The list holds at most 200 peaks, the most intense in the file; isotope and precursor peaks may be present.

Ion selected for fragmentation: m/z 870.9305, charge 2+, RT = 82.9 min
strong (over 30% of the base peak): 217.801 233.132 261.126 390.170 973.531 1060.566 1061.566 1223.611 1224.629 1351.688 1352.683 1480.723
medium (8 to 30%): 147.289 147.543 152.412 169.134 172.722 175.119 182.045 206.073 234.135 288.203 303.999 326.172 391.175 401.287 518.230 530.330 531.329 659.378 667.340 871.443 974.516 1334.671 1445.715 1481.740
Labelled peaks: 1060.566 -> y9+, 233.132 -> a2+, 261.126 -> b2+, 390.170 -> b3+, 1061.566 -> y9+ isotope, 973.531 -> y8+, 1352.683 -> y11+ isotope, 1351.688 -> y11+, 1480.723 -> y12+, 530.330 -> y4+, 1334.671 -> y11-NH3+, 401.287 -> y3+, 518.230 -> b4+, 667.340 -> y11-H2O++, 391.175 -> b3+ isotope, 326.172 -> b3-CH4SO+, 659.378 -> y5+, 531.329 -> y4+ isotope, 234.135 -> a2+ isotope, 288.203 -> y2+, 175.119 -> y1+
Proposed peptide: M[Oxidation]LEQYSSNLEELIR
ID confidence: 99%
Monoisotopic mass: 1739.8400 Da | Matched intensity: 64% | Cleavages seen: 10 of 13 | Organism: Danio rerio | Order not shown by the fragments: M1-L2, S7-L9

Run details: Sample origin: Danio rerio. Study of the role of Bbs1/BBSome in zebrafish photoreceptor outer segment protein composition. Outer segments were mechanically isolated and sucrose-gradient enriched from adult (5 month) zygotic bbs1 mutants and wild-type sibling controls (4 pooled samples each) and analysed by label-free quantitative proteomics. The sample: material: photoreceptor outer segments (retina); genotype: wild type sibling; time: adult, 5 months; extract: sucrose gradient enriched outer segments. The proteins underwent trypsin digestion. Peptides were fragmented with HCD and the spectra were recorded on Q Exactive HF.